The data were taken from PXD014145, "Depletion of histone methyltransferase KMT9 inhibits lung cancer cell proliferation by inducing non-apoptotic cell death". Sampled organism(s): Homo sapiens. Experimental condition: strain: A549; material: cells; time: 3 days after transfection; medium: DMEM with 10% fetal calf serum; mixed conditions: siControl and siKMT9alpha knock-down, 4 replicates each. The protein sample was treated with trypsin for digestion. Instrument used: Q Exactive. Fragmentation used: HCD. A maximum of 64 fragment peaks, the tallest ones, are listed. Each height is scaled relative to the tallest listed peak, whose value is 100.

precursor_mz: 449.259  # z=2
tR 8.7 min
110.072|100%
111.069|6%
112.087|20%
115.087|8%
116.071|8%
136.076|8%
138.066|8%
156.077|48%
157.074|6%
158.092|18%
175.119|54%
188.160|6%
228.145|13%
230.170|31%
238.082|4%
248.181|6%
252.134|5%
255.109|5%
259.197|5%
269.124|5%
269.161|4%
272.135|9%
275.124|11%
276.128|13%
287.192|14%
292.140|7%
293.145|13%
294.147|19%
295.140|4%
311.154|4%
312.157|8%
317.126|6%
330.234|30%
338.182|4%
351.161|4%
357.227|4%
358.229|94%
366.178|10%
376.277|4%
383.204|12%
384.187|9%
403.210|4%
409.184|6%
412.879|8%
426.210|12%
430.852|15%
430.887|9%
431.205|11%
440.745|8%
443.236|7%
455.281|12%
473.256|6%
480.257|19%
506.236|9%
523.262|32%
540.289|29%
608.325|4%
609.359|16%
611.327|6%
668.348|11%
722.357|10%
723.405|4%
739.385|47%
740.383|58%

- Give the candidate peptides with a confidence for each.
  [+229.1629]-GAPPGNR
Match probability: 99%
Alternatives: none

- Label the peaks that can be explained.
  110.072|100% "unknown"
111.069|6% "unknown"
112.087|20% "Imm-R-NH3"
115.087|8% "unknown"
116.071|8% "unknown"
136.076|8% "unknown"
138.066|8% "unknown"
156.077|48% "unknown"
157.074|6% "unknown"
158.092|18% "y1-NH3"
175.119|54% "y1"
188.160|6% "unknown"
228.145|13% "unknown"
230.170|31% "tag ion"
238.082|4% "unknown"
248.181|6% "unknown"
252.134|5% "int(PPG)"
255.109|5% "unknown"
259.197|5% "a1"
269.124|5% "int(PGN)"
269.161|4% "unknown"
272.135|9% "y2-NH3"
275.124|11% "unknown"
276.128|13% "unknown"
287.192|14% "b1"
292.140|7% "unknown"
293.145|13% "unknown"
294.147|19% "unknown"
295.140|4% "unknown"
311.154|4% "unknown"
312.157|8% "unknown"
317.126|6% "unknown"
330.234|30% "a2"
338.182|4% "unknown"
351.161|4% "unknown"
357.227|4% "unknown"
358.229|94% "b2"
366.178|10% "int(PPGN)"
376.277|4% "unknown"
383.204|12% "unknown"
384.187|9% "unknown"
403.210|4% "unknown"
409.184|6% "unknown"
412.879|8% "unknown"
426.210|12% "y4-NH3"
430.852|15% "unknown"
430.887|9% "unknown"
431.205|11% "unknown"
440.745|8% "prec-NH3++"
443.236|7% "y4"
455.281|12% "b3"
473.256|6% "unknown"
480.257|19% "unknown"
506.236|9% "unknown"
523.262|32% "y5-NH3"
540.289|29% "y5"
608.325|4% "unknown"
609.359|16% "b5"
611.327|6% "y6"
668.348|11% "unknown"
722.357|10% "unknown"
723.405|4% "b6"
739.385|47% "unknown"
740.383|58% "unknown"

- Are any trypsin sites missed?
  Zero.